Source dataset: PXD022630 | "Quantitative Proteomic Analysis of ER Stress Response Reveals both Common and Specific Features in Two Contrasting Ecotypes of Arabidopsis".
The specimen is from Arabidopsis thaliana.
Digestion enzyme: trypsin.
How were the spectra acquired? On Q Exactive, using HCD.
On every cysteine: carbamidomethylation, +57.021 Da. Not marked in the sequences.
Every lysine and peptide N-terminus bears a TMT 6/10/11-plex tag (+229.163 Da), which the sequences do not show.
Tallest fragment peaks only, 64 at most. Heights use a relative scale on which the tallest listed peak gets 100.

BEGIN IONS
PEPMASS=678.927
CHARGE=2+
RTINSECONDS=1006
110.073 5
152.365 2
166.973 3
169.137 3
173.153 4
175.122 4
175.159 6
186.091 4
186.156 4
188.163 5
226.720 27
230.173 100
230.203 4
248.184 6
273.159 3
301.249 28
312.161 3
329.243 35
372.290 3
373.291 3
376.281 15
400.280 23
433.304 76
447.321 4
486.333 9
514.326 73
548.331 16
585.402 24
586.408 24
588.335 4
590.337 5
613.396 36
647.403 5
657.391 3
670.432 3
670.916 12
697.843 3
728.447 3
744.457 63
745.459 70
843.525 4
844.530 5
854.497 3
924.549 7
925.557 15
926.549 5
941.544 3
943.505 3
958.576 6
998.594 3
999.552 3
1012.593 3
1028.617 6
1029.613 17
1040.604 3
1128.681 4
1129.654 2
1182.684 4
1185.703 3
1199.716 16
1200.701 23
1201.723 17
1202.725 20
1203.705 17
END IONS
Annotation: y1 +K = 376.28; y2 +G = 433.30; y3 +D = 548.33; y4 +V = 647.40; y5 +P = 744.46; y6 +V = 843.53; y8 +AN = 1028.62; b1 +V = 329.24; b2 +A = 400.28; b3 +N = 514.33; b4 +V = 613.40; b7 +PVD = 924.55; a1 = 301.25; a2 = 372.29; a3 = 486.33; a4 = 585.40; internal AN = 186.09; internal PVD = 312.16; cleaved tag = 230.17
Peptide: VANVPVDGK (prob. 99%)
Modifications: only the fixed ones
Molecular formula: C55[13C]8H107N13[15N]2O17
Calculated monoisotopic mass: 1355.8178 Da
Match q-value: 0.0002